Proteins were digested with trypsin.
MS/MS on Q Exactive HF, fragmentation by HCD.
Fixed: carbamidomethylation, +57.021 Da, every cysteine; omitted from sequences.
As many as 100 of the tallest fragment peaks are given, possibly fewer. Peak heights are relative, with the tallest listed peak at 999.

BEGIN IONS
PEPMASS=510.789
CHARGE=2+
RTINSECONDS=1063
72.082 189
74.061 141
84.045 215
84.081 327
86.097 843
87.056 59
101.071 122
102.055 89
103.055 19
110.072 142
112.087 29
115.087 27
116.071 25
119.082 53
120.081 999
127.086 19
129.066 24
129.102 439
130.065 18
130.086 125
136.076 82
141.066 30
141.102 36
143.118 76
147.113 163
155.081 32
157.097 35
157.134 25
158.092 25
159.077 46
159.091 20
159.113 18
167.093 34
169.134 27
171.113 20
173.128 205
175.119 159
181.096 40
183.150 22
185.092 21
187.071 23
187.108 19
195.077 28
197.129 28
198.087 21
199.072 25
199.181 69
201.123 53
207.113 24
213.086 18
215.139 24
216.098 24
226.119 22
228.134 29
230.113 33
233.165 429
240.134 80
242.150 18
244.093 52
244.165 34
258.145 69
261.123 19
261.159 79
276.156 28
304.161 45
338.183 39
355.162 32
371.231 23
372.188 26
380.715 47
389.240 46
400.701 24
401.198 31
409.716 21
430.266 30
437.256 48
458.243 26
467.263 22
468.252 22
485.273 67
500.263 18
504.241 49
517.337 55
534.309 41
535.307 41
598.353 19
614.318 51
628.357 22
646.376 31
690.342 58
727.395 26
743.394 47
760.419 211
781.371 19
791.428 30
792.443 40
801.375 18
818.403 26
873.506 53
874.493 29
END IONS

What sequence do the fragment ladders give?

For the precursor at m/z 510.789 in charge state 2+, the neutral mass is 1019.563 Da.

y series read C-terminus first; origin at water plus a proton (19.018):
y1 147.113: +128.095 = K
y2 276.156: +129.043 = E
y3 389.240: +113.084 = L/I
y4 517.337: +128.097 = K
y5 646.376: +129.039 = E
y6 760.419: +114.043 = N
y7 873.506: +113.087 = L/I
Intact peptide (MH+) less the final y ion: 147.06 = F

The b ladder begins at 1.007 (a proton) and is read from the N-terminus:
b2 261.159: +260.152 = a gap that may be F + L/I (this step gives no order)
b4 504.241: +243.082 = a gap that may be D + Q, or E + N, or G + W (this step gives no order)

Matched to FLNEKLEK, 1019.565 Da calc. The mass differences alone cannot distinguish L from I.

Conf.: confident
Ion assignments:
84.045 immonium E-18
84.081 immonium K-17
86.097 immonium L/I
87.056 immonium N
102.055 immonium E
120.081 immonium F
129.102 y1-18
130.086 y1-17
147.113 y1
216.098 NE-28 internal
228.134 LN internal
233.165 a2
244.093 NE internal
258.145 y2-18
261.159 b2
276.156 y2
371.231 y3-18
372.188 NEK internal
380.715 y6(2+)
389.240 y3
437.256 y7(2+)
485.273 LNEK internal
504.241 b4
517.337 y4
646.376 y5
743.394 y6-17
760.419 y6
873.506 y7